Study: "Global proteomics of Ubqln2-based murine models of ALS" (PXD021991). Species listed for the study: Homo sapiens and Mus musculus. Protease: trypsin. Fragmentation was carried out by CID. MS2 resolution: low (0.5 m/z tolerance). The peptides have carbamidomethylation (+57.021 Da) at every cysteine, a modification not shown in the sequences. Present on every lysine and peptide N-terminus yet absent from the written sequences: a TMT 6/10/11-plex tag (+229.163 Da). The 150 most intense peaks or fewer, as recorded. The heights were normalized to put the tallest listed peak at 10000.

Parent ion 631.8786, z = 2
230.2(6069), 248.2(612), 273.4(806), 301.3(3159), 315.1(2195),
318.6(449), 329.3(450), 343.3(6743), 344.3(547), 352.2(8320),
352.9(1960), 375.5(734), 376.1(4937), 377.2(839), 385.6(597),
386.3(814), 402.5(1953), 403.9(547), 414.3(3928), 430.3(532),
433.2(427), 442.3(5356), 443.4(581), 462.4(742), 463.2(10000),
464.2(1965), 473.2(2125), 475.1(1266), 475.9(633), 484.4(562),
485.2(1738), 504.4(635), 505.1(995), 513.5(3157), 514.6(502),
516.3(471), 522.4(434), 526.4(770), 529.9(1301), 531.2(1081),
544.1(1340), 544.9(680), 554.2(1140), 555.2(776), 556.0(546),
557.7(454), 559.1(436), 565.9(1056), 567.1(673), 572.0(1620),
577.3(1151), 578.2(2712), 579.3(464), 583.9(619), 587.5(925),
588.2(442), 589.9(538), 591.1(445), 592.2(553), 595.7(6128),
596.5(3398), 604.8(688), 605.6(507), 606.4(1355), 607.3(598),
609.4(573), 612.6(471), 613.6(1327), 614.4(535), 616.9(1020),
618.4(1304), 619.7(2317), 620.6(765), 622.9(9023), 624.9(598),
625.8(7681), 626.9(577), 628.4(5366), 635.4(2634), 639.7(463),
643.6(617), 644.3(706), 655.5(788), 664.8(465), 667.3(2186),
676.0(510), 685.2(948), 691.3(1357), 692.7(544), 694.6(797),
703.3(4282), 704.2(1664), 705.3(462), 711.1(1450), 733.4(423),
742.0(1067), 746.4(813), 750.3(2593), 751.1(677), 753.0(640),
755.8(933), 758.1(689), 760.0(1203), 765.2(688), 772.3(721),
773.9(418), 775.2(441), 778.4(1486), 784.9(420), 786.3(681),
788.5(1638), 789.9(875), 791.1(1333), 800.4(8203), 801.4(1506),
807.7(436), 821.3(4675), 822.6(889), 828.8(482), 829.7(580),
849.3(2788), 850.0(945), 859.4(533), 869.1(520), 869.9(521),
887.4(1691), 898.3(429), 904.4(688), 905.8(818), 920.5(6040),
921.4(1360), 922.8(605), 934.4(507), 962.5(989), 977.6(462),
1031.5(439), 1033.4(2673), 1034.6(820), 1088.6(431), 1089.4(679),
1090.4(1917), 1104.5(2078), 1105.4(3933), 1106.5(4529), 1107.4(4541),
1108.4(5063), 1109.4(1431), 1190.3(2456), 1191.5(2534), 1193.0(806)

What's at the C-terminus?
That is lysine (K).

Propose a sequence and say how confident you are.
#1 LVADCVK, 98%

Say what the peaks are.
- b1, 343.3
- y1 or y4++, 376.1
- a2, 414.3
- b2, 442.3
- b2 iso1, 443.4
- b3, 513.5
- b3 iso1, 514.6
- y3-NH3, 618.4
- precursor-H2O++, 622.9
- b4, 628.4
- y3, 635.4
- y4-NH3, 733.4
- y4, 750.3
- y4 iso1, 751.1
- b5, 788.5
- y5, 821.3
- b6, 887.4
- y6, 920.5
- y6 iso1, 921.4

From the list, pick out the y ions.
y3, y4, y5 and y6.

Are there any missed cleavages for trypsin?
No missed sites.